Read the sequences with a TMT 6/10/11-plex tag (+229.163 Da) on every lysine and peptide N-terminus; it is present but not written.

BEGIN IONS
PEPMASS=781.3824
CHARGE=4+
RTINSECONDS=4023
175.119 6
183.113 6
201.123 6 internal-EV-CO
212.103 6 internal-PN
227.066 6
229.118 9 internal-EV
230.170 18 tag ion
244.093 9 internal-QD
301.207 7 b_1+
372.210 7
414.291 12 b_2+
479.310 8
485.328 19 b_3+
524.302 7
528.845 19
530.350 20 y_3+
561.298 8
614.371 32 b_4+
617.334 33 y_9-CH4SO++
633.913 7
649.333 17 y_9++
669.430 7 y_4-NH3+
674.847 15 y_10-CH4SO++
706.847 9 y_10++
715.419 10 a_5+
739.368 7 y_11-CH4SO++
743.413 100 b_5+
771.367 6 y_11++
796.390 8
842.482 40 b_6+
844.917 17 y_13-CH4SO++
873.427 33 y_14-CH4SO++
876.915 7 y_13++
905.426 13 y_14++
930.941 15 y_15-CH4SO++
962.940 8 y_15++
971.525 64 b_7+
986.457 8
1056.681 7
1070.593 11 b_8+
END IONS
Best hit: ALAEEVEVQDGPNEDGEM(ox)FMRPGK (uncertain); ALAEEVEVQDGPNEDGEMFM(ox)RPGK (uncertain)
Protein's organism: Equus caballus
Neutral mass: 3121.500 Da

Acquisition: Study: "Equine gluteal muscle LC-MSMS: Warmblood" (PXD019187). Derived from Equus caballus. Conditions of this sample: strain: Warmblood; material: gluteus medius muscle; mixed groups: myofibrillar myopathy and control horses in one TMT10 set; extract: RIPA buffer protein extract, tryptic peptides. For digestion, trypsin was used. MS instrument: Q Exactive HF.